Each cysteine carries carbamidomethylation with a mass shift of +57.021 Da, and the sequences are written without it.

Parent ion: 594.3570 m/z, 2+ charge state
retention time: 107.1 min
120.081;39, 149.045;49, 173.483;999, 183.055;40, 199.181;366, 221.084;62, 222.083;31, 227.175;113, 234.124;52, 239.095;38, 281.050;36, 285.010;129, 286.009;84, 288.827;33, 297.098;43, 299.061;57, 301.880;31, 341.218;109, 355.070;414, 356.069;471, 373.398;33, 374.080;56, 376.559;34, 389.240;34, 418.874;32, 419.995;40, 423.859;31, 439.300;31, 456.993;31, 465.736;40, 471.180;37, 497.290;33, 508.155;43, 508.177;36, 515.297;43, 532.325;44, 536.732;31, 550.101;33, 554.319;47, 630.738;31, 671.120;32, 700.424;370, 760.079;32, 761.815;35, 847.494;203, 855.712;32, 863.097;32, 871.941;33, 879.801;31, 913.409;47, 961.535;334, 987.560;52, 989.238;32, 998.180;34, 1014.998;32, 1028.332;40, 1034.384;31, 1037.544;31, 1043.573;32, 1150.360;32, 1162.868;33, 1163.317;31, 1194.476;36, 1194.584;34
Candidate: LLNFPTILEK (probable, 90%)
Molecular formula: C57H94N12O15; Error: +2.8 ppm; Intensity explained: 29%; Cleavages seen: 4 of 9; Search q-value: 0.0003; Source protein: ATPase ARSA2 (ARSA2, A8IXB8); Location: 153-162; Species: Chlamydomonas reinhardtii; Measured neutral mass: 1186.699 Da; Order not shown by the fragments: P5-I7, L8-K10
Labelled peaks:
imm. F: 120.081
a2: 199.181
b2: 227.175
b3: 341.218
y3: 389.240
int PTILE: 554.319
y6: 700.424
y7: 847.494
y8: 961.535

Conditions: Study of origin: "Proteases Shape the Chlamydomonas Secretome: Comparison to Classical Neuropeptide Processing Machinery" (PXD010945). Sample origin: Chlamydomonas reinhardtii. Conditions of this sample: material: soluble secretome of mating gametes; extract: SDS-PAGE gel slice, tryptic digest. The digest was prepared with trypsin. The spectra come from Orbitrap Fusion, and fragmentation was by HCD.